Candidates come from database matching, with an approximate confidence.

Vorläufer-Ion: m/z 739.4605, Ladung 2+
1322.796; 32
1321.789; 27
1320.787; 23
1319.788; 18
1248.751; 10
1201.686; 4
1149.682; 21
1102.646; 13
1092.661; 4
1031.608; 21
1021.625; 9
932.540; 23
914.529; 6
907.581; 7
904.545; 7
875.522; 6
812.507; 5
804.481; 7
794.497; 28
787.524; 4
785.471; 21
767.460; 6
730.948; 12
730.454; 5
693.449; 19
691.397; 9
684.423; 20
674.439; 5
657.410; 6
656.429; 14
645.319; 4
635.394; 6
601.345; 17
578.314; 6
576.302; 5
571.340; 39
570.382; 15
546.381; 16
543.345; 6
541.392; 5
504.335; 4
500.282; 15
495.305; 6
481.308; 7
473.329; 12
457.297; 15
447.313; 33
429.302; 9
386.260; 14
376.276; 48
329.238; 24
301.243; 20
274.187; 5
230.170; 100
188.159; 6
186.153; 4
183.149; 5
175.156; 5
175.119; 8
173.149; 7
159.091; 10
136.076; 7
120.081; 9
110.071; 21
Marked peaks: 120.081 [imm(F)] | 230.170 [intact tag] | 301.243 [a(1)] | 329.238 [b(1)] | 376.276 [y(1)] | 386.260 [b(2)] | 429.302 [a(3)] | 447.313 [y(2)] | 457.297 [b(3)] | 543.345 [a(4)] | 546.381 [y(3)] | 571.340 [b(4)] | 656.429 [a(5)] | 684.423 [b(5)] | 693.449 [y(4)] | 730.454 [p-H2O 2+] | 730.948 [p-NH3 2+] | 767.460 [b(6)-H2O] | 785.471 [b(6)] | 794.497 [y(5)] | 904.545 [a(7)] | 907.581 [y(6)] | 914.529 [b(7)-H2O] | 932.540 [b(7)] | 1021.625 [y(7)] | 1031.608 [b(8)] | 1092.661 [y(8)] | 1102.646 [b(9)] | 1149.682 [y(9)]
Best match: (+229.16)-VGANITFVAK(+229.16)
Match confidence: 0.99
Could also be: nothing close
PTMs: a TMT 6/10/11-plex tag on the N-terminus and a TMT 6/10/11-plex tag on K10
Calculated monoisotopic mass: 1476.9070 Da
Error: -0.4 ppm
Bonds covered: 9 of 9
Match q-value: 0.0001
Species: Mus musculus
Residues the ladder does not order: none

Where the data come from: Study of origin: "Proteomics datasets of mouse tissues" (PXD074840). Biological source: Mus musculus. Recorded for this sample: strain: C57BL/6N; sex: male and female mixed in TMT set. Proteins were proteolysed with trypsin. Run on Orbitrap Exploris 240, fragmented with HCD.